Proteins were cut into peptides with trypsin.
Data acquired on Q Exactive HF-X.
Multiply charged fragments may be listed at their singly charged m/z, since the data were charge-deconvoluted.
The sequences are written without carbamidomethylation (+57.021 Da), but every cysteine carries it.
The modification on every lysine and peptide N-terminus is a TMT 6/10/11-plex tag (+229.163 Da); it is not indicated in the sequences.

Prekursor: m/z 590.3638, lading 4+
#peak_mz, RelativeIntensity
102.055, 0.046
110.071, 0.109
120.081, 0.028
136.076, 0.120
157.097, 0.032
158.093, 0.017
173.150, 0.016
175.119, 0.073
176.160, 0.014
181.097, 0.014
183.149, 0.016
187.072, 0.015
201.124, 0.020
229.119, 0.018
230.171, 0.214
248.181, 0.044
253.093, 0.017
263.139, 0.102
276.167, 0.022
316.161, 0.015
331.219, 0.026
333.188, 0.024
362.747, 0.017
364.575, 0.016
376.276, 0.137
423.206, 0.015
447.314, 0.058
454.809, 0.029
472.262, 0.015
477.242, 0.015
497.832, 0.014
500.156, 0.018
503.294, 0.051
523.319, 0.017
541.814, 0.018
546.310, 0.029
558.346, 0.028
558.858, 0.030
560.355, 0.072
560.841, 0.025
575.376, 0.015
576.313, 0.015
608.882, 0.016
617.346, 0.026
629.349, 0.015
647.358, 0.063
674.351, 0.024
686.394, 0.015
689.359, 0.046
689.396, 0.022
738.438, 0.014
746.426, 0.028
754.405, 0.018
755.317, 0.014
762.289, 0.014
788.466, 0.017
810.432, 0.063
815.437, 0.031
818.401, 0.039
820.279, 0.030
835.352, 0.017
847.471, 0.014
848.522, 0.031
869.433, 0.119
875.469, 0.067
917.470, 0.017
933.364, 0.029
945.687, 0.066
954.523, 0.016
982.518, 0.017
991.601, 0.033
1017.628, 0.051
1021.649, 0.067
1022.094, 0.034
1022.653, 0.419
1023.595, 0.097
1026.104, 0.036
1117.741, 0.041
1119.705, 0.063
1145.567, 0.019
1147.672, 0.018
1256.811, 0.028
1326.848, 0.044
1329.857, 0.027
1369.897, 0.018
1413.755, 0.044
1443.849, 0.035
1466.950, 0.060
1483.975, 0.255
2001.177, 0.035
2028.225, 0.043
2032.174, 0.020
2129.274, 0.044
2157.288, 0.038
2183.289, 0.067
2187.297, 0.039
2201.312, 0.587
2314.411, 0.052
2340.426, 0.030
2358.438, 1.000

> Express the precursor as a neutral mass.
By the relation M = (m/z − 1.00728) × 4, M is 2357.426 Da.

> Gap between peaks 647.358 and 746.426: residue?
The spacing of 99.068 matches valine (V), whose residue mass is 99.068.

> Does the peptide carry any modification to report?
Yes, modified as follows: deamidation on N11.

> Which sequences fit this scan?
TTNTVEPLRGN(+0.98)LVKK
Reliability: near certain, 98%

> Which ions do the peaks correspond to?
102.055 [imm E], 230.171 [intact tag], 331.219 [b1], 376.276 [y1], 546.310 [b3], 629.349 [b4-H2O], 647.358 [b4], 746.426 [b5], 847.471 [a6], 875.469 [b6], 945.687 [y4], 1117.741 [y6], 1256.811 [y7-NH3], 1369.897 [y8-NH3], 1413.755 [b11], 1466.950 [y9-NH3], 1483.975 [y9], 2028.225 [y14], 2358.438 [parent]

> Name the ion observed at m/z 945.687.
m/z 945.687 is labelled y4, which refers to the last 4 residues (LVKK), charge 1+.

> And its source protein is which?
Lymphocyte antigen 6D (LY6D, Q14210), residues 47 to 61.